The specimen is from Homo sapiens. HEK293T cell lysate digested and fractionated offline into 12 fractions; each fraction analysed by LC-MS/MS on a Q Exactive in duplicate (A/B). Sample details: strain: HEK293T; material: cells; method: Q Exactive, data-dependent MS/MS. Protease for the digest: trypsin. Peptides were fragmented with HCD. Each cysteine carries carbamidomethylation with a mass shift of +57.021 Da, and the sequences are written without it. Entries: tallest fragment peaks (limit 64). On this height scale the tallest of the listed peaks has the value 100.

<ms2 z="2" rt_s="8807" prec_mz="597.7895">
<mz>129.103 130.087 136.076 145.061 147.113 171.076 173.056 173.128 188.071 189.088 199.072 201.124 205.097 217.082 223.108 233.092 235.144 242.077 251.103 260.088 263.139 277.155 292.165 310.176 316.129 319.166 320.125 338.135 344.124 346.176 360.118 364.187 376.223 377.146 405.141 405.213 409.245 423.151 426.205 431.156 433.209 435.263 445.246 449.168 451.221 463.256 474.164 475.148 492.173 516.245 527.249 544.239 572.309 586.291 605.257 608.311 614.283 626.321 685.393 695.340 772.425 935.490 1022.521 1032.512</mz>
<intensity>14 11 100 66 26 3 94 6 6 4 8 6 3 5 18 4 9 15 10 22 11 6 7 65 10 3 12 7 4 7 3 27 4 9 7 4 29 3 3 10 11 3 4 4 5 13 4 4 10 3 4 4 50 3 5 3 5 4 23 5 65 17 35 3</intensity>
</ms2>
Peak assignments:
136.076: immonium Y
173.056: b_1
145.061: a_1
772.425: y_6
310.176: y_2
572.309: y_4
1022.521: y_8
409.245: y_3
364.187: int(YSI)
147.113: y_1
685.393: y_5
260.088: b_2
223.108: int(SY-CO)
935.490: y_7
242.077: b_2-H2O
129.103: y_1-H2O
463.256: int(SIYV)
320.125: int(SYS-H2O)
263.139: int(YV)
130.087: y_1-NH3
492.173: b_4-H2O
251.103: int(SY)
235.144: int(YV-CO)
292.165: y_2-H2O
338.135: int(SYS)
405.141: b_3-H2O
346.176: int(YSI-H2O)
277.155: int(IY)
173.128: int(SI-CO)
201.124: int(SI)
605.257: b_5-H2O
451.221: int(SYSI)
233.092: int(SY-H2O)
376.223: int(IYV)
527.249: int(YSIY)
423.151: b_3
426.205: int(YVY)
Best match: (+43.01)-ESYSIYVYK 99%
PTMs: carbamylation on the N-terminus | Formula: C56H79N11O18 | Monoisotopic mass: 1193.5605 Da | Intensity explained: 86% | Cleavages seen: 8 of 8 | Measured neutral mass: 1193.564 Da | Order not shown by the fragments: none